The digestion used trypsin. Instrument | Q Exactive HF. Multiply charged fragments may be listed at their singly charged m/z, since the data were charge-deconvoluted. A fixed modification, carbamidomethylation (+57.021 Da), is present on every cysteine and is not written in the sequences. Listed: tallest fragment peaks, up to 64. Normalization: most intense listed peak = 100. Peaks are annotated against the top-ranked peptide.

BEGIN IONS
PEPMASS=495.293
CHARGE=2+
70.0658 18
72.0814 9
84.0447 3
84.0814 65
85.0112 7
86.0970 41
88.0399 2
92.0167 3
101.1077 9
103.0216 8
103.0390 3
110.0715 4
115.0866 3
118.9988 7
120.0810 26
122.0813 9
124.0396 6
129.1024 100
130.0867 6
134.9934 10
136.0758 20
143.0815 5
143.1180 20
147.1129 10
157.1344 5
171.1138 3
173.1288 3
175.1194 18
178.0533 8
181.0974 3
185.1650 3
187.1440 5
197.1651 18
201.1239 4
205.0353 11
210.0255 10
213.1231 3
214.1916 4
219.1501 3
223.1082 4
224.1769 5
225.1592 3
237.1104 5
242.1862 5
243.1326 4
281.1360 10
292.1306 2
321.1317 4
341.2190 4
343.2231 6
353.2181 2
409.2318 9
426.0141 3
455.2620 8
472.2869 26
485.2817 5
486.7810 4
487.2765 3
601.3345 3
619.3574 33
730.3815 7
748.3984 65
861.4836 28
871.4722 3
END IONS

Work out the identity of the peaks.
70.0658 [imm P], 84.0447 [imm E-H2O], 84.0814 [imm K-NH3], 86.0970 [imm L/I], 101.1077 [a1], 120.0810 [imm F], 173.1288 [internal-SL-CO], 175.1194 [y1], 201.1239 [internal-SL], 214.1916 [a2], 224.1769 [b2-H2O], 225.1592 [b2-NH3], 242.1862 [b2], 243.1326 [internal-IE], 353.2181 [b3-H2O], 455.2620 [y4-NH3], 472.2869 [y4], 486.7810 [precursor-NH3^2+], 619.3574 [y5], 730.3815 [y6-H2O], 748.3984 [y6], 861.4836 [y7]

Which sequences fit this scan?
KIEFPSLR, probability 99%

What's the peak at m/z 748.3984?
Ion y6 is the peak at m/z 748.3984: the last 6 residues (EFPSLR), charge 1+.